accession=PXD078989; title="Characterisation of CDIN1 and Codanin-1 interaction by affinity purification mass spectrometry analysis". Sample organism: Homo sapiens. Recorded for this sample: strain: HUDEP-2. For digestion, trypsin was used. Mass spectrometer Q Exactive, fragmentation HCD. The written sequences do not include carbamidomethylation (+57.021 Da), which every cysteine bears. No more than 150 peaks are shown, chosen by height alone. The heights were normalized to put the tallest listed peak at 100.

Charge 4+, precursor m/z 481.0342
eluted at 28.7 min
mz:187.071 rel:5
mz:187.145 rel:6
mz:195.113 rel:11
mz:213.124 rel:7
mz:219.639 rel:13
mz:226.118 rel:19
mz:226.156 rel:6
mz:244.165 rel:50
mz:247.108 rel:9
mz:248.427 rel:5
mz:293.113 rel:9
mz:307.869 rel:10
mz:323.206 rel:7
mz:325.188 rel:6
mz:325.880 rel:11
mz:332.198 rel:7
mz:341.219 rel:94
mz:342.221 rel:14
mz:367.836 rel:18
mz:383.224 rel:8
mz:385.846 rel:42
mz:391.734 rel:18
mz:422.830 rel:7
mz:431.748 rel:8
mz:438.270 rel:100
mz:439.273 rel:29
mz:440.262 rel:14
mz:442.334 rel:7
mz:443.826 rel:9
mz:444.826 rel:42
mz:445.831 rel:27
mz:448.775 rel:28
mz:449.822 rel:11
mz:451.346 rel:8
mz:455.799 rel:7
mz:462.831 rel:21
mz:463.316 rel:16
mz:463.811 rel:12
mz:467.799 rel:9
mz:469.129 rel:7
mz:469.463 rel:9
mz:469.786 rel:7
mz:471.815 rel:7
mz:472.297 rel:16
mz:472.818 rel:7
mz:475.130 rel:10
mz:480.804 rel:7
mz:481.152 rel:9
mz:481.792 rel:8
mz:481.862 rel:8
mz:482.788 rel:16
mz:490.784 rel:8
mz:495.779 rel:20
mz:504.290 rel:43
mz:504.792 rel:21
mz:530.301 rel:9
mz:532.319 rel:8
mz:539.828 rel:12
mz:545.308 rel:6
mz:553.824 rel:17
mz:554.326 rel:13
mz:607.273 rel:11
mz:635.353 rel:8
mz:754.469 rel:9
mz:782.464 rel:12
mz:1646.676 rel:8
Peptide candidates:
  [Carbamyl]-TKGRPKAPQVYTIPPPK | 40%
  TKGRPK[Carbamyl]APQVYTIPPPK | 25%
  TK[Carbamyl]GRPKAPQVYTIPPPK | 10%
The site of the modification is ambiguous.
Precursor neutral mass: 1920.108 Da
Peak annotations (best match): 438.27 = y4 | 341.22 = y3 | 244.17 = y2 | 504.29 = b9^2+ | 439.27 = internal-KGRP | 504.79 = b9^2+ iso1 | 495.78 = b9-17^2+ | 226.12 = internal-PQ | 391.73 = b7^2+ | 553.82 = b10^2+ | 440.26 = b8^2+ | 342.22 = y3 iso1 | 219.64 = y4^2+ | 554.33 = b10^2+ iso1 | 782.46 = b7 | 195.11 = b5^3+ | 754.47 = a7 | 383.22 = b7-17^2+ | 635.35 = b11^2+ | 431.75 = b8-17^2+ | 323.21 = y3-18 | 226.16 = y2-18 | 325.19 = internal-PQV | 545.31 = b10-17^2+